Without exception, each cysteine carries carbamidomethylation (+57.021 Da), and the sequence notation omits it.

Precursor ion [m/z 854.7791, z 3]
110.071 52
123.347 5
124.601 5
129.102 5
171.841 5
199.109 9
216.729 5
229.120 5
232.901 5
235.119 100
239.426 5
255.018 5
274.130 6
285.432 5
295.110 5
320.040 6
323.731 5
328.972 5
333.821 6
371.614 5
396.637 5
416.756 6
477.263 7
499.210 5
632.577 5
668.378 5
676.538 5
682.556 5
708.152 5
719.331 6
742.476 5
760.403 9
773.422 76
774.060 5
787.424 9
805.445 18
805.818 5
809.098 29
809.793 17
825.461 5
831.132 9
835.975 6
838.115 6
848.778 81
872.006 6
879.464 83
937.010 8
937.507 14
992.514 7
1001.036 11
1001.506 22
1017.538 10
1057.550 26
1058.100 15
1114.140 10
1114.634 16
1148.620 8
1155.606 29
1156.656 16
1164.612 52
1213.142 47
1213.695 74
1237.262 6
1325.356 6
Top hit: HPTLLQDPDLRQFLESSELPRA
Confidence: 0.60
Alternatives: n/a
Marked peaks: 110.071: imm(H) | 199.109: internal PT | 229.120: internal DL | 235.119: b2 | 773.422: y13^2+ | 809.098: y21^3+ | 848.778: p-H2O^3+ | 879.464: y15^2+ | 1057.550: y18^2+ | 1155.606: y20-H2O^2+ | 1164.612: y20^2+ | 1213.142: y21^2+

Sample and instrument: The sample was prepared from Homo sapiens. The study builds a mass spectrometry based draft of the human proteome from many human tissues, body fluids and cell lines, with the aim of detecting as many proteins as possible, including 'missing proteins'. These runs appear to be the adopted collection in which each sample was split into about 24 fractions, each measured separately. The spectra were recorded with HCD fragmentation.